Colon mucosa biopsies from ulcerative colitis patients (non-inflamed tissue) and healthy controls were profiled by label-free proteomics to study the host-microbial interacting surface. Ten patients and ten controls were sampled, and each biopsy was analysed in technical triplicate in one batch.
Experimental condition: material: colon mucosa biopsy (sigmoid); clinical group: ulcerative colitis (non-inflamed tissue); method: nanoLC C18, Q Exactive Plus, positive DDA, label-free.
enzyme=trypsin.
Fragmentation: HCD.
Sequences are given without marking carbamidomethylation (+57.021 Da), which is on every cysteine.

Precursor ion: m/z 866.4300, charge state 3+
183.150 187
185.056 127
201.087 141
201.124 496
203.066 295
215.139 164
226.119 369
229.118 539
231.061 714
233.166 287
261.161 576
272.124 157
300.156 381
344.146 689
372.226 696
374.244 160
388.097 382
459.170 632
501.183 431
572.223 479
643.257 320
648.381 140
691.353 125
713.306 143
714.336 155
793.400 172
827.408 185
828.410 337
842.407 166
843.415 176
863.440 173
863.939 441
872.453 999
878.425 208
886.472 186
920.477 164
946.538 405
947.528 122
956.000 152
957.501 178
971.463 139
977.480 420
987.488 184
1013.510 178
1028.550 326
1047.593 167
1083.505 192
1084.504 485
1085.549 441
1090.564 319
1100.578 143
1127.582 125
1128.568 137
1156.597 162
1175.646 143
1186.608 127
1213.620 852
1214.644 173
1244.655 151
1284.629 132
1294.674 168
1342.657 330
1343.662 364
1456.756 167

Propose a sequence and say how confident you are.
1. DDIDLDALAAEIEGAGAAKEQEPQK - secure, 99%

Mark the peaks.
{"1213.620": "y12", "231.061": "b2", "372.226": "y3", "344.146": "b3", "459.170": "b4", "1085.549": "y10", "863.939": "y17++", "300.156": "LDA internal", "1343.662": "y13 M+1", "828.410": "y16++", "1342.657": "y13", "1028.550": "y9", "203.066": "a2", "886.472": "y7", "1013.510": "y20++", "957.501": "y8", "920.477": "y18++", "1156.597": "y11", "272.124": "AAE internal", "956.000": "y19++", "1127.582": "y22++"}

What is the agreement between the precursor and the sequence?
The error is +6.8 ppm, given a calculated m/z of 866.4241.

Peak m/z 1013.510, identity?
The peak at m/z 1013.510 is assigned to y20++, which represents the last 20 residues (DALAAEIEGAGAAKEQEPQK), charge 2+.